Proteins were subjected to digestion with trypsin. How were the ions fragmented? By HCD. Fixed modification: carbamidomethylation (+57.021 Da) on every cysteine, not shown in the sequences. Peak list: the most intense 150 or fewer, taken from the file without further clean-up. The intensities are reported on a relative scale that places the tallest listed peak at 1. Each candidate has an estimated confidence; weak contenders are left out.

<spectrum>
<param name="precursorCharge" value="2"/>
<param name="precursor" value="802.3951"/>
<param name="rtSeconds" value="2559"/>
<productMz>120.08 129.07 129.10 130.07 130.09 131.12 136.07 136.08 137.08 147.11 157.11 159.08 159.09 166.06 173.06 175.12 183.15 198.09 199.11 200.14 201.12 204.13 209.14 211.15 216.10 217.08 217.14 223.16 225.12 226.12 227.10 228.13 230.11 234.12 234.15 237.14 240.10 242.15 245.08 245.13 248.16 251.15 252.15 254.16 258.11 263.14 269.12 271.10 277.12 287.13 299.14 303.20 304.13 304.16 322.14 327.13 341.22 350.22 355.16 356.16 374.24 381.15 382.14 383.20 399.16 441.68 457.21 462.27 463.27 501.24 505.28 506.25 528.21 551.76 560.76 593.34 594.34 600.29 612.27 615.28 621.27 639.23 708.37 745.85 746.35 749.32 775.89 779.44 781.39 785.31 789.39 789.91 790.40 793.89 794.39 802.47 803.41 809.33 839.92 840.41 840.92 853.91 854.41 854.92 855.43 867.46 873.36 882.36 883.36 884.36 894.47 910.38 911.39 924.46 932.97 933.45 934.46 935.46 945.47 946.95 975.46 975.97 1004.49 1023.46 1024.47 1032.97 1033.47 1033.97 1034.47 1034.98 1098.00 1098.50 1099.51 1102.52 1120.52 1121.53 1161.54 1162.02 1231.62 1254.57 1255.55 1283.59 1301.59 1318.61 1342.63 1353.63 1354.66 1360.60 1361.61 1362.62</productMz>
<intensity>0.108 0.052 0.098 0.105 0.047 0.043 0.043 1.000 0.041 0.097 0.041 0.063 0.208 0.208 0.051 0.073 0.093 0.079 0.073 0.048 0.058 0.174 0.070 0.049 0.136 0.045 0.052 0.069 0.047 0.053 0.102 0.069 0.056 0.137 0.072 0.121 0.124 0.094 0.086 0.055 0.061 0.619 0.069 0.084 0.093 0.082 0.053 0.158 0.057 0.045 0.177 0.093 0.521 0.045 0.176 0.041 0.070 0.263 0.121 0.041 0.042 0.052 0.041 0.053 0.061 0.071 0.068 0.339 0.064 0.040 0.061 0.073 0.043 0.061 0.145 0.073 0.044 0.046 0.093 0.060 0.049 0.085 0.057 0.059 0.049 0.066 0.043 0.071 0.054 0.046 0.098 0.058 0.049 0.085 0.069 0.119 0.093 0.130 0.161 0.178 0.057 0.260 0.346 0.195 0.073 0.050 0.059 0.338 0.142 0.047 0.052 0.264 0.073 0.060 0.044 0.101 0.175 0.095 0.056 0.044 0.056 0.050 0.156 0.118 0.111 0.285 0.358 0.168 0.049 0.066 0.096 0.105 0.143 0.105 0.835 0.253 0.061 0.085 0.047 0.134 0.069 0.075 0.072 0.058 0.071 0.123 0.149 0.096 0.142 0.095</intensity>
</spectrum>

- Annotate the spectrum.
  * 147.11 = y1+ +K
* 204.13 = y2+ +G
* 303.20 = y3+ +V
* 374.24 = y4+ +A
* 505.28 = y5+ +M
* 781.39 = y7+ +FE
* 1254.57 = y11+
* 1353.63 = y12+ +V
* 745.85 = y13++ +H
* 251.15 = b2+ +IH
* 350.22 = b3+ +V
* 708.37 = b6+ +TQE
* 1099.51 = b9+ +DFE
* 1301.59 = b11+ +MA
* 129.10 = y1-H2O+
* 130.09 = y1-NH3+
* 223.16 = a2+
* 120.08 = imm. F
* 252.15 = b2+ M+1
* 746.35 = y13++ M+1

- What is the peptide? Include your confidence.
  IHVTQEDFEMAVGK
Probability: 99%
Probably mixed in: GTYYPLTGMDEETK (2+, m/z 802.86): b2+ 159.08, y2+ 248.16, b3+ 322.14, y4+ 506.25, y5+ 621.27, y7+ 809.33, y8+ 910.38, y9+ 1023.46, y10+ 1120.52, y11+ 1283.59